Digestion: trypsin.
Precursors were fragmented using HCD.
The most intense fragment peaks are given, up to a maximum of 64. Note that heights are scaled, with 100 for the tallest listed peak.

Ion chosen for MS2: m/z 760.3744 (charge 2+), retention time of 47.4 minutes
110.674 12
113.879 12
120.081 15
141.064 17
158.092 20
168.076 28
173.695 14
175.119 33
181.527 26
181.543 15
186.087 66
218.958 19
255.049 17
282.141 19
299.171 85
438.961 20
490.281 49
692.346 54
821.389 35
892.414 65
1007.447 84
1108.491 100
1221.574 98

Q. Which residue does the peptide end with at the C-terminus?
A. R, that is, arginine.

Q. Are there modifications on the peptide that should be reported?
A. No modification to report.

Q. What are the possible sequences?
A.
- QGILTDAESDLMAR 99%

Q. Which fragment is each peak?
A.
  175.119 y1
  490.281 y4
  692.346 y6
  821.389 y7
  892.414 y8
  1007.447 y9
  1108.491 y10
  1221.574 y11
  186.087 b2
  299.171 b3
  168.076 b2-H2O
  282.141 b3-NH3
  158.092 a2

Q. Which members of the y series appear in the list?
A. y1, y4, y6, y7, y8, y9, y10 and y11.